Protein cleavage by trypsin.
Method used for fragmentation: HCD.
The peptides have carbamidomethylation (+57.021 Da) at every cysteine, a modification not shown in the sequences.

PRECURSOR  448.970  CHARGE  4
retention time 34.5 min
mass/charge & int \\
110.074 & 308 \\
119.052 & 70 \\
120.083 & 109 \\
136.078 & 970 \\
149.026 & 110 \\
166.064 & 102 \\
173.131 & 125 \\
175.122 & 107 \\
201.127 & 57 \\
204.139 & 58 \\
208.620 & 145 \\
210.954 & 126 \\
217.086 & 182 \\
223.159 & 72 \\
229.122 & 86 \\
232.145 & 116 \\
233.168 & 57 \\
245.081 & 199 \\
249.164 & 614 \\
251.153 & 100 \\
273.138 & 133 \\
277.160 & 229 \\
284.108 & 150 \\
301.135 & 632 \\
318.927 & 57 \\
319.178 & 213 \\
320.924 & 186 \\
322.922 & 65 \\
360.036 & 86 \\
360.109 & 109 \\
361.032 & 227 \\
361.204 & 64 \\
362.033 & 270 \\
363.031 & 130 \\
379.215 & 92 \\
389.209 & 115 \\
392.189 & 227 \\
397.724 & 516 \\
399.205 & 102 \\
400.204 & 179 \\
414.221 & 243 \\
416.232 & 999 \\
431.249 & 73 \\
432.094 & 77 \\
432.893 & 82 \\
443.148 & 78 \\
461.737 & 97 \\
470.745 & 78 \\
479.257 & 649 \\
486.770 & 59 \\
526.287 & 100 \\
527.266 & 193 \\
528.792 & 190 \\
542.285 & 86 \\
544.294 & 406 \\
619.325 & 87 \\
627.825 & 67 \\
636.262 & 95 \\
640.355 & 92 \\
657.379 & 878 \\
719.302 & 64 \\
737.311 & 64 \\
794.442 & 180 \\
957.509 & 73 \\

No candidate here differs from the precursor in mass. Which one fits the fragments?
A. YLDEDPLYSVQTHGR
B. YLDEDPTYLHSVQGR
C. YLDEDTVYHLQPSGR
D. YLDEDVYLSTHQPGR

Chosen: C (YLDEDTVYHLQPSGR).

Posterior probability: 0.99
Ion assignments:
- 416.232: y4
- 136.078: imm(Y)
- 657.379: y6
- 479.257: y8 2+
- 301.135: YH internal
- 249.164: a2
- 397.724: y7 2+
- 544.294: y5
- 110.074: imm(H)
- 414.221: YHL internal
- 277.160: b2
- 392.189: b3
- 319.178: y3
- 245.081: DE internal
- 527.266: y5-NH3
- 528.792: y9 2+
- 217.086: DT internal
- 794.442: y7
- 400.204: VYH internal
- 208.620: y4 2+
- 273.138: YH-CO internal
- 173.131: TV-CO internal
- 232.145: y2
- 389.209: y7-NH3 2+
- 360.109: DED internal
- 175.122: y1
- 399.205: y4-NH3
- 251.153: HL internal
- 526.287: y5-H2O
- 636.262: b5
- 640.355: y6-NH3
- 379.215: HLQ internal
- 542.285: YHLQ internal
- 229.122: LD internal
- 470.745: y8-NH3 2+
- 957.509: y8
- 223.159: HL-CO internal
- 627.825: y11-H2O 2+
- 719.302: b6-H2O
- 737.311: b6
- 201.127: TV internal